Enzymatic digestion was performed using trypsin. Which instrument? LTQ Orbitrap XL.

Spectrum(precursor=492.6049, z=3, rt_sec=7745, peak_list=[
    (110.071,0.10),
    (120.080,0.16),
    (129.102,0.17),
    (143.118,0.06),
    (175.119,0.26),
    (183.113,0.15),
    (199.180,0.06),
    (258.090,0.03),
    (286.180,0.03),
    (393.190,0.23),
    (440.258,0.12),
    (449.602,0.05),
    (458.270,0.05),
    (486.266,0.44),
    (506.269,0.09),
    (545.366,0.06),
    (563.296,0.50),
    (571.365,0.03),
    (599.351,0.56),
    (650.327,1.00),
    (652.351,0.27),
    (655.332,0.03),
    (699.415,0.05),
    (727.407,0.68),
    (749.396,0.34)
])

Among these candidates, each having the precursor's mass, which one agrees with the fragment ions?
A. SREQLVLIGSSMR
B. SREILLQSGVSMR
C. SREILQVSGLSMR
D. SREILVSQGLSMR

Candidate C. Matched b and y ion counts: 3 for A, 4 for B, 8 for C and 6 for D.

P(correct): 99%
Peak labels: {"y1": 175.119, "y3": 393.190, "a4": 458.270, "b4": 486.266, "y5": 563.296, "b5": 599.351, "y6": 650.327, "a6": 699.415, "b6": 727.407, "y7": 749.396}